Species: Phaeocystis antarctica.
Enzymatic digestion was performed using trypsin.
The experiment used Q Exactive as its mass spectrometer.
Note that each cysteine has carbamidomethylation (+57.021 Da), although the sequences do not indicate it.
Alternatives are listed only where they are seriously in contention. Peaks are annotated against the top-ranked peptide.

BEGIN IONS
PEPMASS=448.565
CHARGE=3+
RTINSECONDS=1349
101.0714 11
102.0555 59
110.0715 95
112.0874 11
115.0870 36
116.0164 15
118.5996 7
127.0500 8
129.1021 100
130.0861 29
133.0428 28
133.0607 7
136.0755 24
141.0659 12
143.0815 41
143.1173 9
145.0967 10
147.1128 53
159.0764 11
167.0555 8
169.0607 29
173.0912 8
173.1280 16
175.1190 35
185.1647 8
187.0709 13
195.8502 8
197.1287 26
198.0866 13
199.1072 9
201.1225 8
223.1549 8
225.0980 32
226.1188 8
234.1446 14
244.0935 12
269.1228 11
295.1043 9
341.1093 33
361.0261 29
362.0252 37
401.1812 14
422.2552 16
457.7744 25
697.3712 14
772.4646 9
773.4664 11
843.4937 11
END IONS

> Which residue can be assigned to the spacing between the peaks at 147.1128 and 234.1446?
That is a gap of 87.0318, so it matches serine (S) (residue mass 87.0320).

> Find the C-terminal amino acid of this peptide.
Lysine (K).

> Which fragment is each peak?
102.0555: a1 | 112.0874: immonium R-NH3 | 129.1021: y1-H2O | 130.0861: y1-NH3 | 147.1128: y1 | 159.0764: a2 | 169.0607: b2-H2O | 187.0709: b2 | 234.1446: y2 | 244.0935: b3 | 341.1093: b4-H2O | 422.2552: y8++ | 457.7744: y9++ | 772.4646: y7

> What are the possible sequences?
EGGDAAAATRPLSK
Conf.: fairly confident
Next best: nothing close